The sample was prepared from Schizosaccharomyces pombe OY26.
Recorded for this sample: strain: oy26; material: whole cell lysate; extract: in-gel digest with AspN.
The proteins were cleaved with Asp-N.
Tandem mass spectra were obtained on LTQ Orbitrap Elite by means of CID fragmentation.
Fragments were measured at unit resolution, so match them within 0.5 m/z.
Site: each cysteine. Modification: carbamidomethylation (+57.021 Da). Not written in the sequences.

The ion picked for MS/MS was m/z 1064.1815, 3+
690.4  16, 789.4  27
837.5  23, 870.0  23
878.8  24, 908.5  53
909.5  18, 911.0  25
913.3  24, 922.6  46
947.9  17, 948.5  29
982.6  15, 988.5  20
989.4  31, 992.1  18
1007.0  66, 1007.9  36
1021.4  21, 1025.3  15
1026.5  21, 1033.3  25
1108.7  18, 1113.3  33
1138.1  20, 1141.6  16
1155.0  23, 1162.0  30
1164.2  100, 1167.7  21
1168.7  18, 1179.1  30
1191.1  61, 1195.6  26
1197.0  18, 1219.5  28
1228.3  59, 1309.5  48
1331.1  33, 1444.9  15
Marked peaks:
| m/z | ion |
|---|---|
| 690.4 | y6 |
| 837.5 | y7 |
| 908.5 | y8 |
| 1021.4 | y9 |
| 1108.7 | y10 |
| 1195.6 | y11 |
| 1309.5 | y12 |
| 878.8 | y16 2+ |
| 1007.0 | y19 2+ |
| 1113.3 | y21 2+ |
| 989.4 | b18-H2O 2+ |
| 909.5 | y8 13C |
Best hit: [Acetyl]-ADSEEYKTVIGISFGNQNSSIAFNRDGKT
Certainty: 90%
PTMs: acetylation on the N-terminus | Precursor error: +0.4 ppm | Cleavages seen: 10 of 28 | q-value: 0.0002